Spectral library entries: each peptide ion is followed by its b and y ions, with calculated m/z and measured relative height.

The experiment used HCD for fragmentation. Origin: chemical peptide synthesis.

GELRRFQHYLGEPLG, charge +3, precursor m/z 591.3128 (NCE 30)
(187.071 1) = b2
(189.123 2) = y2
(286.176 14) = y3
(512.775 5) = b8^2+
(594.307 7) = b9^2+
(650.849 24) = b10^2+
(679.360 11) = b11^2+
(743.881 100) = b12^2+
(792.408 6) = b13^2+

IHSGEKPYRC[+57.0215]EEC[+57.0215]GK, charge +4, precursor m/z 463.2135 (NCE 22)
(251.150 23) = b2
(326.674 3) = b6^2+
(400.171 22) = y9^3+
(504.891 3) = y12^3+
(524.246 12) = b5
(533.901 100) = y13^3+
(551.226 3) = y8^2+
(579.587 72) = y14^3+
(599.753 46) = y9^2+
(652.341 5) = b6
(800.348 2) = y13^2+

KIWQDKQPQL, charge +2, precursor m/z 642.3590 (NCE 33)
(132.102 2) = y1
(242.186 15) = b2
(260.160 16) = y2
(357.213 100) = y3
(428.266 10) = b3
(464.256 3) = b7^2+
(485.272 7) = y4
(512.782 10) = b8^2+
(556.324 5) = b4
(576.812 13) = b9^2+
(613.367 8) = y5
(671.351 20) = b5
(728.394 15) = y6
(856.452 9) = y7
(927.505 45) = b7
(1042.532 28) = y8
(1155.616 5) = y9

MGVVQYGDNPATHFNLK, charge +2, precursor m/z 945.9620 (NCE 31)
(147.113 7) = y1
(189.069 38) = b2
(260.197 7) = y2
(288.138 100) = b3
(374.240 14) = y3
(387.206 18) = b4
(464.256 2) = y8^2+
(515.265 10) = b5
(521.308 17) = y4
(607.302 2) = y11^2+
(658.367 28) = y5
(678.328 6) = b6
(688.833 5) = y12^2+
(735.349 4) = b7
(752.863 5) = y13^2+
(759.415 16) = y6
(802.397 8) = y14^2+
(830.452 5) = y7
(850.376 3) = b8
(927.505 40) = y8
(1041.548 20) = y9
(1156.575 8) = y10
(1213.596 43) = y11
(1376.659 41) = y12
(1504.718 11) = y13
(1517.684 2) = b14
(1603.786 3) = y14

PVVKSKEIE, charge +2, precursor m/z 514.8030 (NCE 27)
(148.060 100) = y1
(197.128 50) = b2
(261.145 16) = y2
(296.197 17) = b3
(424.292 5) = b4
(441.276 79) = b8^2+
(466.277 14) = y8^2+
(605.314 22) = y5
(733.409 31) = y6
(768.461 11) = b7
(832.477 77) = y7
(931.546 14) = y8

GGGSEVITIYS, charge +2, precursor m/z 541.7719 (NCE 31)
(106.050 18) = y1
(269.113 100) = y2
(388.146 9) = b5
(487.215 15) = b6
(600.299 7) = b7
(701.346 19) = b8
(814.430 33) = b9

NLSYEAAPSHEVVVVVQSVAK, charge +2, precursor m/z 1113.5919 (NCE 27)
(228.134 15) = b2
(317.218 14) = y3
(404.250 13) = y4
(532.309 12) = y5
(631.377 12) = y6
(678.309 14) = b6
(730.446 16) = y7
(748.873 13) = b14^2+
(774.941 16) = y15^2+
(798.407 17) = b15^2+
(955.486 15) = b18^2+
(956.512 14) = y18^2+
(1000.028 23) = y19^2+
(1070.490 11) = b10
(1477.837 100) = y14
(1496.738 11) = b14
(1548.874 10) = y15
(1595.806 13) = b15
(1619.911 10) = y16

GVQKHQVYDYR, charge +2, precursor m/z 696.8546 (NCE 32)
(157.097 9) = b2
(175.119 8) = y1
(285.156 10) = b3
(338.182 100) = y2
(490.733 7) = y7^2+
(554.780 7) = y8^2+
(609.799 10) = b10^2+
(616.273 8) = y4
(618.810 7) = y9^2+
(678.368 5) = b6
(715.341 13) = y5
(777.437 7) = b7
(843.400 24) = y6
(980.458 50) = y7
(1055.527 30) = b9
(1108.553 9) = y8

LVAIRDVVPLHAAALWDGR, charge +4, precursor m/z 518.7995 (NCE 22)
(175.119 1) = y1
(213.160 13) = b2
(232.140 3) = y2
(267.127 1) = y4^2+
(284.197 1) = b3
(323.669 1) = y5^2+
(334.708 1) = b6^2+
(347.167 2) = y3
(384.242 2) = b7^2+
(402.884 1) = y11^3+
(405.252 1) = b11^3+
(428.931 1) = b12^3+
(433.777 1) = b8^2+
(452.610 1) = b13^3+
(476.289 1) = b14^3+
(498.754 2) = y9^2+
(507.272 1) = y14^3+
(533.247 3) = y4
(576.010 1) = b16^3+
(597.000 3) = y16^3+
(603.823 9) = y11^2+
(620.680 100) = y17^3+
(646.331 1) = y5
(653.357 1) = y12^2+
(653.702 17) = y18^3+
(678.411 1) = b13^2+
(713.930 3) = b14^2+
(717.368 2) = y6
(760.404 1) = y14^2+
(767.477 2) = b7
(770.472 2) = b15^2+
(788.405 1) = y7
(859.442 1) = y8
(866.546 1) = b8
(996.501 1) = y9